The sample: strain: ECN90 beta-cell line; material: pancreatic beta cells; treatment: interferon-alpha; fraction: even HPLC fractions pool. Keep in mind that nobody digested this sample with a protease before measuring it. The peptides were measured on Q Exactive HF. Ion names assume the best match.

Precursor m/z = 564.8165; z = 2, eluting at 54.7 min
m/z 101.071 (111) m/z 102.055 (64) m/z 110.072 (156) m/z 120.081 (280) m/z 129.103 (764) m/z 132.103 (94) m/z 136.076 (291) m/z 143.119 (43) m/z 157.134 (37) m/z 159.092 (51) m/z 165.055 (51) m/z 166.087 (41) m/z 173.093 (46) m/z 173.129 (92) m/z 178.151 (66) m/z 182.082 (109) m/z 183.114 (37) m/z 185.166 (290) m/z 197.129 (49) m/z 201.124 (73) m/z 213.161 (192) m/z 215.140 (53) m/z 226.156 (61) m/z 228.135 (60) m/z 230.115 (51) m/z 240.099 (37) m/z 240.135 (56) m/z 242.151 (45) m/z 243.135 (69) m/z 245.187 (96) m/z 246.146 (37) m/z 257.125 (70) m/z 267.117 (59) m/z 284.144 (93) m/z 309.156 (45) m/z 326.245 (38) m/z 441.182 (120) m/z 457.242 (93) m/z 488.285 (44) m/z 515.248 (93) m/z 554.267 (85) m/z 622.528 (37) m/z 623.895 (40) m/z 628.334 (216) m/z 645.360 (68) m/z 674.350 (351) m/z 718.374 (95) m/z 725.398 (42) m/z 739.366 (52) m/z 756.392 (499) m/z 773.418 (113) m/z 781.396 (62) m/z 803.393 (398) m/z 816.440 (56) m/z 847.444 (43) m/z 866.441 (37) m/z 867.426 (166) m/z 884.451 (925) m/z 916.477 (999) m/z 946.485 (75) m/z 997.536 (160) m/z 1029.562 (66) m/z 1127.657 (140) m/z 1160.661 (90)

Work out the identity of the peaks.
884.451 b7, 756.392 b6, 628.334 b5, 867.426 b7-NH3, 997.536 b8, 101.071 imm Q, 245.187 y2, 132.103 y1, 515.248 b4, 102.055 imm E, 240.135 b2-H2O, 739.366 b6-NH3, 866.441 b7-H2O

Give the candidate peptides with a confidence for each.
{"KEEQLQQIL": "firm"}

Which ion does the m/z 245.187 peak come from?
Identity of m/z 245.187: y2 - the last 2 residues (IL), charge 1+.

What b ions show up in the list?
b4, b5, b6, b7 and b8.

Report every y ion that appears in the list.
y1 and y2.

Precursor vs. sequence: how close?
Error in ppm: -0.2 (calculated m/z 564.8166).